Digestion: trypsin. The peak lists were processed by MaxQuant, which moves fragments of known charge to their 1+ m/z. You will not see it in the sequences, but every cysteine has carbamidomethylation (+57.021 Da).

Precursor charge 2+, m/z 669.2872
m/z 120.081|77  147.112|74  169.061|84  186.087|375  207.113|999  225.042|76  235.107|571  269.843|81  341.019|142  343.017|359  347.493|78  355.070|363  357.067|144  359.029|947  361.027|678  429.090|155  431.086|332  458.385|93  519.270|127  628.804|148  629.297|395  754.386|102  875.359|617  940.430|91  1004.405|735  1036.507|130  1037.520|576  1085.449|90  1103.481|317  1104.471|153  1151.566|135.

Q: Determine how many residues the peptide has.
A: Its length is 11 residues.

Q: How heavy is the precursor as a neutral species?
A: The expression (m/z − 1.00728) × 2 evaluates to 1336.560 Da.

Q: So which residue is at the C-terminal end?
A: It is lysine (K).

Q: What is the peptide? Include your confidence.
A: SFVEMDSHEEK
Chance of being right: 99%

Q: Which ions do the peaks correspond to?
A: a2 at 207.113, y8 at 1004.405, y7 at 875.359, b2 at 235.107, y5 at 629.297, y9 at 1103.481, y9-H2O at 1085.449, imm F at 120.081, y1 at 147.112

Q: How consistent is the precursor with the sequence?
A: Expected m/z 669.2875; deviation -0.5 ppm.

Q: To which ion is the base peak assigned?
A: m/z: 207.113 | Ion: a2 | Description: the first 2 residues (SF), charge 1+, minus CO

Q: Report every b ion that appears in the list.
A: b2.